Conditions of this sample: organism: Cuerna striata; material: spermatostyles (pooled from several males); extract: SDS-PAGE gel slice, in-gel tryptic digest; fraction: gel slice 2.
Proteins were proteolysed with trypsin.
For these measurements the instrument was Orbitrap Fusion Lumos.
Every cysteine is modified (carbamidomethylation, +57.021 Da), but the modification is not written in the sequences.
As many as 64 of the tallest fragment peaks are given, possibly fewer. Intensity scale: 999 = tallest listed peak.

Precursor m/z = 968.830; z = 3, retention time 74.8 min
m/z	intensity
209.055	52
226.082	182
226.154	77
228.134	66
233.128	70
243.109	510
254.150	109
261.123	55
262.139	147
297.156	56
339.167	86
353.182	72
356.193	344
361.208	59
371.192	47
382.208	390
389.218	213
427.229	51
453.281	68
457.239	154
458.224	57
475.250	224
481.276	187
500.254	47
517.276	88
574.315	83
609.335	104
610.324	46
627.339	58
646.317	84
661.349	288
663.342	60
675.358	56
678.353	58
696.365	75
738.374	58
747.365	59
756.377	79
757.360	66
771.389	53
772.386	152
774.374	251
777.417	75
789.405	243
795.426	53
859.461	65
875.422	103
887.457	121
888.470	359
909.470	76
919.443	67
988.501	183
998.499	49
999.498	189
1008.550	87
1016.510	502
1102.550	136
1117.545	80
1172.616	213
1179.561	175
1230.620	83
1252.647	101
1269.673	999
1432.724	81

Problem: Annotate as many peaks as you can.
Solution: b2-NH3+ at 226.082, int(VQ) at 228.134, int(PY-CO) at 233.128, b2+ at 243.109, int(PGV) at 254.150, int(PY) at 261.123, y2+ at 262.139, b3-NH3+ at 339.167, int(EQL-H2O) at 353.182, b3+ at 356.193, y3+ at 361.208, int(EQL) at 371.192, int(PGVQ) at 382.208, int(PYK) at 389.218, b4+ at 457.239, y4-NH3+ at 458.224, y4+ at 475.250, int(PGVQV) at 481.276, y9-NH3++ at 500.254, int(PYKQ) at 517.276, y5+ at 574.315, int(PGVQVQ) at 609.335, int(PYKQE) at 646.317, y6+ at 661.349, b11-H2O++ at 663.342, y7-H2O+ at 771.389, y7-NH3+ at 772.386, int(PYKQEQ) at 774.374, y7+ at 789.405, y8+ at 888.470, y9-NH3+ at 999.498, b9+ at 1102.550, y11+ at 1172.616, b10+ at 1230.620, y12-NH3+ at 1252.647, y12+ at 1269.673, y13+ at 1432.724

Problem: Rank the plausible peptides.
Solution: NQLTPYKQEQLEYPGVQVQSVNVDK (confident)

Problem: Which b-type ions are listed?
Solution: b2, b3, b4, b9 and b10.

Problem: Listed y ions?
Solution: y2, y3, y4, y5, y6, y7, y8, y11, y12 and y13.

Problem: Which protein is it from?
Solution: Hemocyanin/hexamerin middle domain-containing protein (g.40478, A0A1B6FQ89, Cuerna arida), residues 432 to 456.

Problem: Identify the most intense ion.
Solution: m/z 1269.673 is identified as y12+, representing the last 12 residues (PGVQVQSVNVDK), charge 1+.